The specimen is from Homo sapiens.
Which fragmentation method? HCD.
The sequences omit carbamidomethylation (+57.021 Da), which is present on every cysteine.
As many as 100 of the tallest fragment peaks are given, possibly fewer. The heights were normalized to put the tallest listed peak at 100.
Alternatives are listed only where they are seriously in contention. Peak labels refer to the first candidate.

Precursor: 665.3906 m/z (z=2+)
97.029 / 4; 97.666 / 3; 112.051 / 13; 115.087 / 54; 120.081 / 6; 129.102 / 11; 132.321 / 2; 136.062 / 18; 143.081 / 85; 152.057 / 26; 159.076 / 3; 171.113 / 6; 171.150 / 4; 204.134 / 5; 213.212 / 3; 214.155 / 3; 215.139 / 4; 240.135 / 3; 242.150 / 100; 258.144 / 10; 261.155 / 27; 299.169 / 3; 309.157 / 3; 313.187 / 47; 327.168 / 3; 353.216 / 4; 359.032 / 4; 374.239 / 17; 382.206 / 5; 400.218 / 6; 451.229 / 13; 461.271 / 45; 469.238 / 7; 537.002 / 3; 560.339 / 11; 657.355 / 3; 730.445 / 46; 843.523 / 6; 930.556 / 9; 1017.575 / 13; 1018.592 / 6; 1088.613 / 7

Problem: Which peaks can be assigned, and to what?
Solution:
* 242.15 = b2
* 143.08 = b1
* 115.09 = a1
* 313.19 = b3
* 730.45 = y8
* 461.27 = y5
* 261.16 = y3
* 374.24 = y4
* 129.10 = y1-H2O
* 560.34 = y6
* 258.14 = internal-VAS
* 930.56 = y10
* 1088.61 = y12
* 469.24 = b5-H2O
* 171.11 = internal-VA
* 843.52 = y9
* 400.22 = b4
* 382.21 = b4-H2O
* 204.13 = y2
* 240.14 = internal-VAS-H2O
* 214.16 = a2
* 657.36 = b7
* 159.08 = internal-AS

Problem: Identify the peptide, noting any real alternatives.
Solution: [Carbamyl]-VVASSLGLVSLGGK
Assignment confidence: 99%

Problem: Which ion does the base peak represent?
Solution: The peak at m/z 242.150 is the ion b2, which here means the first 2 residues (VV), charge 1+.

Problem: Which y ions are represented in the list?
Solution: y2, y3, y4, y5, y6, y8, y9, y10 and y12.